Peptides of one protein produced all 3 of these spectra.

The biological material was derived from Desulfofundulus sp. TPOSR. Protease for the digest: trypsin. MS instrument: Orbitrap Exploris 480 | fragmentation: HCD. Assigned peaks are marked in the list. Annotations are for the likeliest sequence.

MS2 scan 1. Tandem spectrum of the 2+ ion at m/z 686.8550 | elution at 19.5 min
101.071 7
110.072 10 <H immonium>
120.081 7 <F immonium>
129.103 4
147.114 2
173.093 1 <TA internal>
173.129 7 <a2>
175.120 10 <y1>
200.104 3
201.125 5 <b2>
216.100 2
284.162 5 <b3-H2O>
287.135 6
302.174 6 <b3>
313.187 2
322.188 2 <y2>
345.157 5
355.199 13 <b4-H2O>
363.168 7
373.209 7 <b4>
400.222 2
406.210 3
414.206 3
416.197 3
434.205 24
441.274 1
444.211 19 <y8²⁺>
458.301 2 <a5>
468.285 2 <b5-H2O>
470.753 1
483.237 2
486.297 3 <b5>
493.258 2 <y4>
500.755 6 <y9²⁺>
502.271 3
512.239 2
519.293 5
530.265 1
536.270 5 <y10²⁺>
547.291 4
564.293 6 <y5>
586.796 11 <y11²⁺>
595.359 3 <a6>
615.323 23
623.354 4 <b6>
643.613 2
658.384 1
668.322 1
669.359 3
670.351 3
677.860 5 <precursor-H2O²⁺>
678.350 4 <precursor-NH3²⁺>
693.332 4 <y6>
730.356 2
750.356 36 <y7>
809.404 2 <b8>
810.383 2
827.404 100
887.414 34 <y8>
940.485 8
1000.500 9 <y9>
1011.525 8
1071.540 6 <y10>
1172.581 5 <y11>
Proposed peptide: SLTALHGEAGNFR
P(correct): 99%

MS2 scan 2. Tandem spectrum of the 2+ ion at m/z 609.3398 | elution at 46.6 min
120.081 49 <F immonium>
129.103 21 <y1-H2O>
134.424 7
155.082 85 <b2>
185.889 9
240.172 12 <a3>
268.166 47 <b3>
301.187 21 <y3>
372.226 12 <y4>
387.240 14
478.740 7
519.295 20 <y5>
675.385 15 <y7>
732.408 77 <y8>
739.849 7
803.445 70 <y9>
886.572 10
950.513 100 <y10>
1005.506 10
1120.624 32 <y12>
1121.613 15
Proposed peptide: PGIFAGGVFAGPK
P(correct): 99%

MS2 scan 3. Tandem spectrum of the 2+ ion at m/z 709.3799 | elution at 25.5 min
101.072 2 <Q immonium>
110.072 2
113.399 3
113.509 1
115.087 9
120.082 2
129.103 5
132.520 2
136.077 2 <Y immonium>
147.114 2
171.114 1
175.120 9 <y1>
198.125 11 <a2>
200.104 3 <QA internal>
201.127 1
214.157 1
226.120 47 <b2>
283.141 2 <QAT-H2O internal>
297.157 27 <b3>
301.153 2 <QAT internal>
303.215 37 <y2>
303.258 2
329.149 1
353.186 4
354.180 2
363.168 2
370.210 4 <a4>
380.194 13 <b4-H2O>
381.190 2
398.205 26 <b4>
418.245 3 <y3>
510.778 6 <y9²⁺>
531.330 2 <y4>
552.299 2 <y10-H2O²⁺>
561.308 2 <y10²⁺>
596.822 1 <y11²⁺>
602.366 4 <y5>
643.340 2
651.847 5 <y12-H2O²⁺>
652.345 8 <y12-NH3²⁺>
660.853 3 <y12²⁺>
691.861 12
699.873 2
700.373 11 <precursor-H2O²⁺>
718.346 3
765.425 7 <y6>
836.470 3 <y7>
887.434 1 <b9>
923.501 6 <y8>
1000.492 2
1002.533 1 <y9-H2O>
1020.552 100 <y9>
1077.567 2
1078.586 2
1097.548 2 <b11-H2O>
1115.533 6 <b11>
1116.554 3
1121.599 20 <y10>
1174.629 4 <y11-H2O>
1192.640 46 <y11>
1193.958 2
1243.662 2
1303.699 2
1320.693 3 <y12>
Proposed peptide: PQATPSAYAIDKR
P(correct): 99%

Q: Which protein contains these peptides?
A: NADPH-dependent glutamate synthase beta chain (SAMN02745219_00786, A0A1M6CWT1, Desulfofundulus thermosubterraneus).

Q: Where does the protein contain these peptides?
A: SLTALHGEAGNFR (84-96), PQATPSAYAIDKR (144-156), PGIFAGGVFAGPK (866-878).

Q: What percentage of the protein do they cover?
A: 39/1176 residues (3%).